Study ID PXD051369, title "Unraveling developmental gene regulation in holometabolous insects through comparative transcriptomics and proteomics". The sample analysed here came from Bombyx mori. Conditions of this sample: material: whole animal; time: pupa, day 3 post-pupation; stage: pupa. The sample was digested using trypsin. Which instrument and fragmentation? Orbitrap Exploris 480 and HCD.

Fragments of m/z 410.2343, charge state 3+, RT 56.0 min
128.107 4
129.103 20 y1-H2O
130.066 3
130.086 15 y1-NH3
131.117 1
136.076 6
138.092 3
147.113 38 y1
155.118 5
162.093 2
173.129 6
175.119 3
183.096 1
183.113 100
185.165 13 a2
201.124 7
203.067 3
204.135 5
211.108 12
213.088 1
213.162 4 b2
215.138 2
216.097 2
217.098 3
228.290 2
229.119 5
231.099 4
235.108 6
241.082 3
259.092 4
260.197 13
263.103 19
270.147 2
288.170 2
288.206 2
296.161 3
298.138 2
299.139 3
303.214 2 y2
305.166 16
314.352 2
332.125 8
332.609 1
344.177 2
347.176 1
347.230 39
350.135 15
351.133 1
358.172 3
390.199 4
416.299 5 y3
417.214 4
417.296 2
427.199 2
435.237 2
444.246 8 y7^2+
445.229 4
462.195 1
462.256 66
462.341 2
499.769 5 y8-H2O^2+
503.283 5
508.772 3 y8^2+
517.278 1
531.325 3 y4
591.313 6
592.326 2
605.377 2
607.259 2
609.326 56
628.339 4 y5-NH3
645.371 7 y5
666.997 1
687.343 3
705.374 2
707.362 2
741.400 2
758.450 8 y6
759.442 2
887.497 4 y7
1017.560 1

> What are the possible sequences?
LVEELNDLRK
Est. probability: 99%

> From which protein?
PX domain-containing protein (A0A8R1WKL5), residues 221 to 230 (other genes whose proteins hold it: 1).

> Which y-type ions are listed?
y1, y2, y3, y4, y5, y6, y7 and y8.

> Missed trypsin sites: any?
Yes; the enzyme missed 1, after R9.